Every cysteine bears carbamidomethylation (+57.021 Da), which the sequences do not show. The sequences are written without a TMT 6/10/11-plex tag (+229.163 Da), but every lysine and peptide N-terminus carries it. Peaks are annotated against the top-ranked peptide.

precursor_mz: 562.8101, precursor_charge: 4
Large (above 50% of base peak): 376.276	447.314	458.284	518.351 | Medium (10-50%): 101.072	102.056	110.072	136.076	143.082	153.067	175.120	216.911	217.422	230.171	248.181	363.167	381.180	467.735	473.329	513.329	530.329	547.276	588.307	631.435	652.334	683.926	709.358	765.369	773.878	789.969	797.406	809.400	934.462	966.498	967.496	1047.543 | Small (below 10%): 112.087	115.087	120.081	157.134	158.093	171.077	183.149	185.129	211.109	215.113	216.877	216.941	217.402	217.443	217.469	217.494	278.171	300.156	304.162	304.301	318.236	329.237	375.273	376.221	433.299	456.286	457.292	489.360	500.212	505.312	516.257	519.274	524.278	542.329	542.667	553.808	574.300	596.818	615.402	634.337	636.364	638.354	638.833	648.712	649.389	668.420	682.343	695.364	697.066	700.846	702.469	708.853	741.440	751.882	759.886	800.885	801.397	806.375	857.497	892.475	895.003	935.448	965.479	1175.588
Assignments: [(376.276, "y1"), (447.314, "y2"), (518.351, "y3"), (773.878, "b10^2"), (136.076, "immonium Y"), (110.072, "immonium H"), (230.171, "cleaved tag"), (709.358, "b9^2"), (809.400, "b11^2"), (652.334, "b8^2"), (588.307, "b7^2"), (467.735, "b5^2"), (631.435, "y4"), (934.462, "b5"), (797.406, "b4"), (102.056, "immonium E"), (143.082, "int. AA"), (101.072, "immonium Q"), (1047.543, "b6"), (765.369, "b10-17^2"), (524.278, "b6^2"), (120.081, "immonium F"), (157.134, "int. AL-28"), (115.087, "int. AA-28"), (634.337, "b3"), (185.129, "int. AL"), (800.885, "b11-17^2"), (702.469, "y5"), (700.846, "b9-17^2"), (500.212, "int. QQNE")]
Rank 1: FQEYHIQQNEALAAK (almost certain, 99%)
Modifications: only the fixed ones
Calculated mass: 2247.2054 Da
Intensity explained: 54%
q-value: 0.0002
Protein: Mitochondrial import inner membrane translocase subunit Tim9 (Timm9, Q9WV97)
Protein's organism: Rattus norvegicus
Precursor neutral mass: 2247.211 Da

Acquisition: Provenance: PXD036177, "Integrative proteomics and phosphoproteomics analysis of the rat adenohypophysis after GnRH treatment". The sample was sourced from Rattus norvegicus. Experimental condition: material: adenohypophysis; multiplexed conditions: negative control and GnRH (gonadorelin) treated. The protease used was trypsin. The spectra come from Q Exactive HF, and fragmentation was by HCD.